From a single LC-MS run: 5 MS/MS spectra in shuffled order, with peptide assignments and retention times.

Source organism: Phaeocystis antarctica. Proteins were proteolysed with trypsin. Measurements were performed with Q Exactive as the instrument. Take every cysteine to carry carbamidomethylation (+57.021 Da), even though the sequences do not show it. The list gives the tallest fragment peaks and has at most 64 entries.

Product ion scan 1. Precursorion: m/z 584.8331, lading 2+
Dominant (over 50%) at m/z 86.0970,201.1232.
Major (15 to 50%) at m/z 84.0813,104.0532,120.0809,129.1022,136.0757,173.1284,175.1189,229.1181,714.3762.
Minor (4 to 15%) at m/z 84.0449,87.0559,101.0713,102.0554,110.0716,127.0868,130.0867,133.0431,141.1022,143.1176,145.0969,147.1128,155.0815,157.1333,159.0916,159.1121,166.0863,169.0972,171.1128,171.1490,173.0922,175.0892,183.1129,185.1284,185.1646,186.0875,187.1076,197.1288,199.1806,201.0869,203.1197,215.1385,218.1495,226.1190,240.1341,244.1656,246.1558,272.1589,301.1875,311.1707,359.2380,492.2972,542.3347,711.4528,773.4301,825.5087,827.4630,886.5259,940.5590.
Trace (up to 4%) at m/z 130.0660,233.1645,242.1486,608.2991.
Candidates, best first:
1. VEILGDIQGPK (confidence 99%)
What each peak is: 147.1128: y1, 244.1656: y2, 301.1875: y3, 542.3347: y5, 714.3762: y7, 827.4630: y8, 229.1181: b2, 129.1022: y1-H2O, 130.0867: y1-NH3, 201.1232: a2, 84.0449: imm E-H2O, 84.0813: imm K-NH3, 86.0970: imm L/I, 101.0713: imm Q, 102.0554: imm E
Eluted at 56.6 min

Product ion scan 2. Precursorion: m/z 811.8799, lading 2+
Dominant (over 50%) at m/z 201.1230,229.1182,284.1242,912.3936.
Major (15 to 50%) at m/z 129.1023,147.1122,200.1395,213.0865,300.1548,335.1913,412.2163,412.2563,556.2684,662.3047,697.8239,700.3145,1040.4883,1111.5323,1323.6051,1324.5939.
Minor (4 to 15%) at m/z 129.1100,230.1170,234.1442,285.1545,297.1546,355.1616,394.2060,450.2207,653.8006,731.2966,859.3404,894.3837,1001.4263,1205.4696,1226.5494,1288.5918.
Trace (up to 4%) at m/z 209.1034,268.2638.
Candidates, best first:
1. DIAPDAKPDYSDTSK (confidence 99%)
What each peak is: 147.1122: y1, 234.1442: y2, 335.1913: y3, 450.2207: y4, 700.3145: y6, 912.3936: y8, 1040.4883: y9, 1111.5323: y10, 556.2684: y10++, 1226.5494: y11, 1323.6051: y12, 662.3047: y12++, 697.8239: y13++, 229.1182: b2, 300.1548: b3, 129.1023: y1-H2O, 894.3837: y8-H2O, 653.8006: y12-NH3++, 201.1230: a2, 200.1395: int AK, 213.0865: int PD, 284.1242: int APD, 355.1616: int APDA, 412.2163: int PDAK
Eluted at 26.0 min

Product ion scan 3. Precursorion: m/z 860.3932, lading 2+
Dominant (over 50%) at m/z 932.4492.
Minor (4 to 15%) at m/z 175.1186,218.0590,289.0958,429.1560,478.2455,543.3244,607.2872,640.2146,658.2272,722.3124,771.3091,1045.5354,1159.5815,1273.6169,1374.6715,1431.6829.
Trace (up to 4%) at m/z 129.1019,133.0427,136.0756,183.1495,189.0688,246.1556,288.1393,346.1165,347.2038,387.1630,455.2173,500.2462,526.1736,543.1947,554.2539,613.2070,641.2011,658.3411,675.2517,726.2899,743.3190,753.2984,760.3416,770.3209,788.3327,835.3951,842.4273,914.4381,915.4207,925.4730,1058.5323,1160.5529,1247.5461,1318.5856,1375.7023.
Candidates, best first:
1. CGAGTNNIPIDEMTAR (confidence 99%)
What each peak is: 175.1186: y1, 246.1556: y2, 347.2038: y3, 478.2455: y4, 607.2872: y5, 722.3124: y6, 835.3951: y7, 932.4492: y8, 1045.5354: y9, 1159.5815: y10, 1273.6169: y11, 1374.6715: y12, 1431.6829: y13, 218.0590: b2, 289.0958: b3, 346.1165: b4, 675.2517: b7, 788.3327: b8, 914.4381: y8-H2O, 915.4207: y8-NH3, 429.1560: b5-H2O, 543.1947: b6-H2O, 658.2272: b7-NH3, 770.3209: b8-H2O, 771.3091: b8-NH3, 133.0427: a1, 760.3416: a8, 387.1630: int GTNN
Eluted at 48.9 min

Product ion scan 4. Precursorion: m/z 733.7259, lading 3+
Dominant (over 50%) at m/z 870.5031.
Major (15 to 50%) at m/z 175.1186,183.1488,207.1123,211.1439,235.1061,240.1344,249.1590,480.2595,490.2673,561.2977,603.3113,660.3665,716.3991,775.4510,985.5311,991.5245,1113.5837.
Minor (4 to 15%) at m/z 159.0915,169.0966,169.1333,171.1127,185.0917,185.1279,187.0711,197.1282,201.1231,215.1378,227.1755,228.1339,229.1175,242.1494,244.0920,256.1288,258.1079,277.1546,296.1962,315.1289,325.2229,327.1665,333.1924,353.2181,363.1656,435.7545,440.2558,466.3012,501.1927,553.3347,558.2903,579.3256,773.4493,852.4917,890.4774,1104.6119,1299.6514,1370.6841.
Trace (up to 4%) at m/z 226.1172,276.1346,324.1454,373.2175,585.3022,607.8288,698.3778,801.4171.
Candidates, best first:
1. IYSPAALIAGEGADPLVASIDR (confidence 99%)
What each peak is: 175.1186: y1, 561.2977: y5, 660.3665: y6, 773.4493: y7, 870.5031: y8, 435.7545: y8++, 985.5311: y9, 1113.5837: y11, 1299.6514: y13, 1370.6841: y14, 277.1546: b2, 603.3113: b6, 716.3991: b7, 852.4917: y8-H2O, 585.3022: b6-H2O, 249.1590: a2, 169.0966: int PA, 171.1127: int VA, 183.1488: int PL-CO, 185.0917: int SP, 185.1279: int AL, 187.0711: int GE, 201.1231: int SI, 211.1439: int PL, 227.1755: int LI, 229.1175: int ID, 240.1344: int PAA, 242.1494: int IAG, 244.0920: int GEG, 256.1288: int SPA, 258.1079: int AGE, 315.1289: int AGEG, 327.1665: int SPAA, 353.2181: int PAAL, 466.3012: int PAALI
Eluted at 101.8 min

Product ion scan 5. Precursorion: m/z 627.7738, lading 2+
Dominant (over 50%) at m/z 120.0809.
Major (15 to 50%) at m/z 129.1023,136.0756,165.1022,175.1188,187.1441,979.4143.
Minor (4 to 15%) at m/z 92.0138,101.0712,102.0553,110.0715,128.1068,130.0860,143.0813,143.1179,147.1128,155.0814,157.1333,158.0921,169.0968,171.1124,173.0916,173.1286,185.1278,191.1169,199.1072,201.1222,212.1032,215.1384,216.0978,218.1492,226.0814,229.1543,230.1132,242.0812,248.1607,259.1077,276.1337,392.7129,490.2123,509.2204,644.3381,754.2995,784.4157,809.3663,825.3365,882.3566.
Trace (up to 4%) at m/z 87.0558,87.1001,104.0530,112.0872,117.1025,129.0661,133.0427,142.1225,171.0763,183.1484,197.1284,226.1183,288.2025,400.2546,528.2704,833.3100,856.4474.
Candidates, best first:
1. FQPGAGGMCMAK (confidence 99%)
What each peak is: 147.1128: y1, 218.1492: y2, 509.2204: y4, 754.2995: y7, 825.3365: y8, 882.3566: y9, 979.4143: y10, 490.2123: y10++, 276.1337: b2, 129.1023: y1-H2O, 130.0860: y1-NH3, 201.1222: y2-NH3, 259.1077: b2-NH3, 226.1183: int PGA, 101.0712: imm Q, 104.0530: imm M, 120.0809: imm F, 133.0427: imm C(cam)
Eluted at 34.6 min